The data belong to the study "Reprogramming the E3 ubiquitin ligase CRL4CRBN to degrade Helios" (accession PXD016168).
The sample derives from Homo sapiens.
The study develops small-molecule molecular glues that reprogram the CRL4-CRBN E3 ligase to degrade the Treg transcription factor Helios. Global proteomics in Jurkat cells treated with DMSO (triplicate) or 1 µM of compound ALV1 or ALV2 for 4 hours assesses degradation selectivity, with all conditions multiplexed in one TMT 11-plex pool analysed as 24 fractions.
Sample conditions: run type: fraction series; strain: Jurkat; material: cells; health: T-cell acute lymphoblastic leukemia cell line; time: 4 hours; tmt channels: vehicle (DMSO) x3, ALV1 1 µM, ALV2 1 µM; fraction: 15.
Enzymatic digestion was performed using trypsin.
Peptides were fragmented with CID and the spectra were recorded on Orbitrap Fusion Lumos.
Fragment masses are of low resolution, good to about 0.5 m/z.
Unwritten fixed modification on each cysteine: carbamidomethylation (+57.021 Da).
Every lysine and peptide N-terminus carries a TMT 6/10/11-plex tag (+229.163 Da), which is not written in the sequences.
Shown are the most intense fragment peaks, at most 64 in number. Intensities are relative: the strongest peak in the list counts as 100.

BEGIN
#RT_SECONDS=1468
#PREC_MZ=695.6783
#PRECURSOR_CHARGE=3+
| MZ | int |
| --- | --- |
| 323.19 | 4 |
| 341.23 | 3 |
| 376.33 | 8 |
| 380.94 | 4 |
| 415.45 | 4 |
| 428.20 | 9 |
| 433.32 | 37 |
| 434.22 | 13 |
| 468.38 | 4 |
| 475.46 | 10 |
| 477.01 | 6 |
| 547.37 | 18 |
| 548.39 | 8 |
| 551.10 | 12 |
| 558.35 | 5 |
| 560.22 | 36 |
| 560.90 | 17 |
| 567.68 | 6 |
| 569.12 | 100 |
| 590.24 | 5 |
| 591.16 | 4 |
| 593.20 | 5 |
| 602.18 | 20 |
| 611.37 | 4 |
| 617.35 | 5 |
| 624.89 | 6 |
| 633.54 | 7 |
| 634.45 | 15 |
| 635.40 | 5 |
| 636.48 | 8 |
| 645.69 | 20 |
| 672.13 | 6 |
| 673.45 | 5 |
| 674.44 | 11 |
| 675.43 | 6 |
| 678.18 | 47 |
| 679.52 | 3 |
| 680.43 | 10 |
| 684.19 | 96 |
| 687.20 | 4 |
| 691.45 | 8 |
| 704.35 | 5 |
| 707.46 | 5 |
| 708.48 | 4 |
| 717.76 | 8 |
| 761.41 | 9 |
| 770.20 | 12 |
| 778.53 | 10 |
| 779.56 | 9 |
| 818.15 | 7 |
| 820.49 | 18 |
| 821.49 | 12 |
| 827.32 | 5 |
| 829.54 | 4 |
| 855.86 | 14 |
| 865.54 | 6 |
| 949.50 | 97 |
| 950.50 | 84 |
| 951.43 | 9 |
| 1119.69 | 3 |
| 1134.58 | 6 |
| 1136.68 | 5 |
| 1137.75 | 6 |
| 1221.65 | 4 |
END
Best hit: M[Oxidation]NESLEPSSSSGSNGK
Conf.: confident
Modifications: oxidation on M1 | Monoisotopic mass: 2084.0098 Da | Error: +1.6 ppm | Intensity explained: 47% | Bonds covered: 11 of 15 | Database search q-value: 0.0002 | Observed mass: 2084.013 Da | Stretches of unproven order: M1-S4, P7-S8
Peak labels: y1 = 376.33, y2 = 433.32, y2 isotope = 434.22, b6^2 = 475.46, y8^2 = 477.01, y3 = 547.37, y3 isotope = 548.39, b8-18^2 = 558.35, y10^2 = 569.12, y11^2 = 633.54, y4 = 634.45, y4 isotope = 635.40, y5-18 = 673.45, y5-17 = 674.44, y5-17 isotope = 675.43, y5 = 691.45, b4 = 707.46, b13^2 = 770.20, y6 = 778.53, b5 = 820.49, b5 isotope = 821.49, b15^2 = 855.86, y7 = 865.54, b6 = 949.50, y10 = 1136.68